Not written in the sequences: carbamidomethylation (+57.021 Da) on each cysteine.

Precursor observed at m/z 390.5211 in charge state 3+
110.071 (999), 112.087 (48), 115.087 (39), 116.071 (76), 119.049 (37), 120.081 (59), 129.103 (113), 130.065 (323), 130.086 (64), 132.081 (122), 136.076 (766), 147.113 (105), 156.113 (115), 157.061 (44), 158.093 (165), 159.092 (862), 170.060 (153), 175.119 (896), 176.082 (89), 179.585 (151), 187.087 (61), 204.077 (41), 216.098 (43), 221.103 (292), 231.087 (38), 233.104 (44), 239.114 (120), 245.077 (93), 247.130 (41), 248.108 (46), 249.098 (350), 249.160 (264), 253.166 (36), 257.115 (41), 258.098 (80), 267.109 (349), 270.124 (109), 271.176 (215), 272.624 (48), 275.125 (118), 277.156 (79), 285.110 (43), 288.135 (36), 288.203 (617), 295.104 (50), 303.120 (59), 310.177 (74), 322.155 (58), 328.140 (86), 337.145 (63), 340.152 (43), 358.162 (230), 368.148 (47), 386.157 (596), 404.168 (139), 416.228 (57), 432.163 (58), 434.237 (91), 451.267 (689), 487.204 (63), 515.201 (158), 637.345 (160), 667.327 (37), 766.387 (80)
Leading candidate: EHHEWYLR
How sure: 99%
Competing matches: none close
Molecular formula: C54H72N16O14
Calculated mass: 1168.5414 Da
Bonds covered: 6 of 7
Measured neutral mass: 1168.541 Da
Order not shown by the fragments: E1-H2
What each peak is: 110.071 imm(H), 112.087 imm(R-NH3), 136.076 imm(Y), 158.093 y(1)-NH3, 159.092 imm(W), 175.119 y(1), 239.114 a(2), 247.130 int HH-CO, 249.098 b(2)-H2O, 249.160 int YL-CO, 267.109 b(2), 271.176 y(2)-NH3, 275.125 int HH, 277.156 int YL, 288.203 y(2), 386.157 b(3)-H2O, 404.168 b(3), 434.237 y(3)-NH3, 451.267 y(3), 515.201 b(4)-H2O, 637.345 y(4), 766.387 y(5)

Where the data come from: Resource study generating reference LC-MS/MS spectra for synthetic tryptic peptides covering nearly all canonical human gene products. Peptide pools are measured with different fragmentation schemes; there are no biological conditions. Sample details: run type: standard. MS2 fragmentation method: HCD. The sample consists of synthetic peptides.